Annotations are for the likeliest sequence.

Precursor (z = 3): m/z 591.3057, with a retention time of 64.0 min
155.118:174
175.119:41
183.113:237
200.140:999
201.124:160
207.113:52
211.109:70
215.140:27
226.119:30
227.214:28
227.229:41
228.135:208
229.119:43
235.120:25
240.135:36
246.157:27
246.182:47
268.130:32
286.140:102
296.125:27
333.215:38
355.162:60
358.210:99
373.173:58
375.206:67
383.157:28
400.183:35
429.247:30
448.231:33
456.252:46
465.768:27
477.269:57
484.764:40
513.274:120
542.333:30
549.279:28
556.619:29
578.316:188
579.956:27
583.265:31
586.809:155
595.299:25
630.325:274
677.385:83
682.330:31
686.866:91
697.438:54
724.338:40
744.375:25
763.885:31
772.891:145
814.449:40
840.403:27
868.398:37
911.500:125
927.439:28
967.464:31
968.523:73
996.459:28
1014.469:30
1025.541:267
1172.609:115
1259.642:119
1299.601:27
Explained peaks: 246.182 = y2, 333.215 = y3, 477.269 = y5, 578.316 = y6, 677.385 = y7, 814.449 = y8, 911.500 = y9, 456.252 = y9^2, 968.523 = y10, 484.764 = y10^2, 1025.541 = y11, 1172.609 = y12, 586.809 = y12^2, 1259.642 = y13, 630.325 = y13^2, 686.866 = y14^2, 744.375 = y15^2, 772.891 = y16^2, 228.135 = b2, 400.183 = b4, 513.274 = b5, 763.885 = y16-18^2, 211.109 = b2-17, 268.130 = b3-17, 383.157 = b4-17, 200.140 = a2, 183.113 = internal IS-18, 201.124 = internal IS, 229.119 = internal DI, 235.120 = internal PH, 286.140 = internal LGD, 373.173 = internal GDIS
ID: NLGDISFGGPHVTGSSVK
Conf.: 99%
Close rivals: none close
Mods: none
Theoretical neutral mass: 1770.8901 Da
Mass error: +2.9 ppm
Bond coverage: 14 of 17
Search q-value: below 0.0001
Protein match: AHNAK nucleoprotein (ahnak, F1QZ50)
Protein's organism: Danio rerio
Precursor neutral mass: 1770.895 Da
Stretches of unproven order: N1-L2, G14-S15, V17-K18

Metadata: Sample origin: Danio rerio. The digest was prepared with trypsin. Acquired with HCD fragmentation.